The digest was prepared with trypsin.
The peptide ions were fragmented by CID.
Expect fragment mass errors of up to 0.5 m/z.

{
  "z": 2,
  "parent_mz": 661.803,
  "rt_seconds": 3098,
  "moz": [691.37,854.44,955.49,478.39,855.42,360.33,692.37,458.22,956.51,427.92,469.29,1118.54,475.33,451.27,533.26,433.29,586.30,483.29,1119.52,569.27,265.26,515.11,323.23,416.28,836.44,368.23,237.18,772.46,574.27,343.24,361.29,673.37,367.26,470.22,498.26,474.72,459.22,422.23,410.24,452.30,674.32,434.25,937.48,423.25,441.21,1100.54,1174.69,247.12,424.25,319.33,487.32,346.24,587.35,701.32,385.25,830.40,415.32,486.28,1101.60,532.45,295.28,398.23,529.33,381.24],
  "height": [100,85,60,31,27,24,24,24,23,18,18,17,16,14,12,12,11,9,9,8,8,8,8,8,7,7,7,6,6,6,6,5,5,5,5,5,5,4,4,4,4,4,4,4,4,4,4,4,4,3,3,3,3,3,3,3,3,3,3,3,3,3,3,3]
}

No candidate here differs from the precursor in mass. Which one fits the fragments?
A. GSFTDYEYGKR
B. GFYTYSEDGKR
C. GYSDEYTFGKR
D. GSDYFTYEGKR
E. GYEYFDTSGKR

Candidate B: GFYTYSEDGKR. Matched b and y ions stand at 2 for A, 12 for B, 3 for C, 4 for D and 3 for E.

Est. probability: 99%
Identified fragments: y3+ at 360.33; y4+ at 475.33; y6+ at 691.37; y6++ at 346.24; y7+ at 854.44; y7++ at 427.92; y8+ at 955.49; y8++ at 478.39; y9+ at 1118.54; b3+ at 368.23; b4+ at 469.29; y3-NH3+ at 343.24; y4-NH3+ at 458.22; y5-H2O+ at 586.30; y6-H2O+ at 673.37; y7-H2O+ at 836.44; y8-H2O+ at 937.48; y9-H2O+ at 1100.54; b4-H2O+ at 451.27; b6-H2O+ at 701.32; b7-H2O+ at 830.40; a4+ at 441.21; y3+ isotope at 361.29; b4-H2O+ isotope at 452.30; y4-NH3+ isotope at 459.22; b4+ isotope at 470.22; y6+ isotope at 692.37; y7+ isotope at 855.42; y8+ isotope at 956.51; y9+ isotope at 1119.52